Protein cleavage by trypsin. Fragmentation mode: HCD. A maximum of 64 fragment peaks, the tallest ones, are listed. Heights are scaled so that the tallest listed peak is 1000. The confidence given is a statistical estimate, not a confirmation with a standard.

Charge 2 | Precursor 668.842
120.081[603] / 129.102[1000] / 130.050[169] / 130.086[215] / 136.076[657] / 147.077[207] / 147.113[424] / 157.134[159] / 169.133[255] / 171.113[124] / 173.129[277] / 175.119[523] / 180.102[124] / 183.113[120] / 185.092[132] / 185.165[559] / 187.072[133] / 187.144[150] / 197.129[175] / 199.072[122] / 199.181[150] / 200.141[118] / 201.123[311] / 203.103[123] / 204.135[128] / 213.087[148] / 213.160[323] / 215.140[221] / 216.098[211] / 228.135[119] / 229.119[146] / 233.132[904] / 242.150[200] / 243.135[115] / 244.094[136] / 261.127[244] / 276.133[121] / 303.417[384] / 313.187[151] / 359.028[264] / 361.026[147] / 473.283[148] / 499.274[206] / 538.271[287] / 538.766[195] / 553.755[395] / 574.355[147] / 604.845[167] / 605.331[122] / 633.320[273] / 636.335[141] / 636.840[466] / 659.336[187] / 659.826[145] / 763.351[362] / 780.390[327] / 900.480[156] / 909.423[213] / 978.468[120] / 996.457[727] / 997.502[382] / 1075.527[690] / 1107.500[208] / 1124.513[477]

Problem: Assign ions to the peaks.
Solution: 996.457 -> y8+ | 120.081 -> immonium F | 185.165 -> a2+ | 175.119 -> y1+ | 1124.513 -> y9+ | 553.755 -> y9-H2O++ | 763.351 -> y6-NH3+ | 780.390 -> y6+ | 213.160 -> b2+ | 633.320 -> y5+ | 909.423 -> y7+ | 1107.500 -> y9-NH3+ | 473.283 -> y4+ | 659.826 -> precursor-H2O++

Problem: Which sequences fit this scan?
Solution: {"VLQSEFC(+57.02)NAIR": "very strong, 99%"}

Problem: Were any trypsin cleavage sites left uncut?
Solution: Missed sites: 0.

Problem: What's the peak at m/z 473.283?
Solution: That peak, m/z 473.283, is y4+: the last 4 residues (NAIR), charge 1+.

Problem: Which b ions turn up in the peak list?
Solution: b2.

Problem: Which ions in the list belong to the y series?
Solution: y1, y4, y5, y6, y7, y8 and y9.